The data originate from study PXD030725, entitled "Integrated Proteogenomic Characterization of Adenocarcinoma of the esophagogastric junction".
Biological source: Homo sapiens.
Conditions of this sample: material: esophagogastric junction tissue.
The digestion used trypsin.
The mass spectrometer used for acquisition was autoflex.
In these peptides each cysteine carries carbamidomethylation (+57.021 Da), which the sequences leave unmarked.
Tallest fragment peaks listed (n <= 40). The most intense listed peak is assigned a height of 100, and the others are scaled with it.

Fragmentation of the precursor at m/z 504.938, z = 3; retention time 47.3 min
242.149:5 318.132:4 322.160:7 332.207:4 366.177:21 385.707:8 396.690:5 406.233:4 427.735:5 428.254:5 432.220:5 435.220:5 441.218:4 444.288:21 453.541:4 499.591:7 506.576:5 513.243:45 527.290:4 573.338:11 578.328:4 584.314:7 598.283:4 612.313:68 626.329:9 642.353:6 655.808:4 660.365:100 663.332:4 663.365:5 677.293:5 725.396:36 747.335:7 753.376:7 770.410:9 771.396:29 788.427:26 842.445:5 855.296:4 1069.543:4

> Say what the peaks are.
y4 at 444.288; y5 +E at 573.338; y6 +S at 660.365; y7 +Q at 788.427; b3 +VHE at 366.177; b4 +F at 513.243; b5 +V at 612.313; b6 +L at 725.396; b9 +QSE at 1069.543; y6-H2O at 642.353; y7-H2O at 770.410; y7-NH3 at 771.396; y7-H2O(2+) at 385.707; a5 at 584.314; int. LQ at 242.149

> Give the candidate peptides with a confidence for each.
VHEFVLQSELGVR (99%)

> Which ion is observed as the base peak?
The m/z 660.365 peak is y6, meaning the last 6 residues (SELGVR), charge 1+.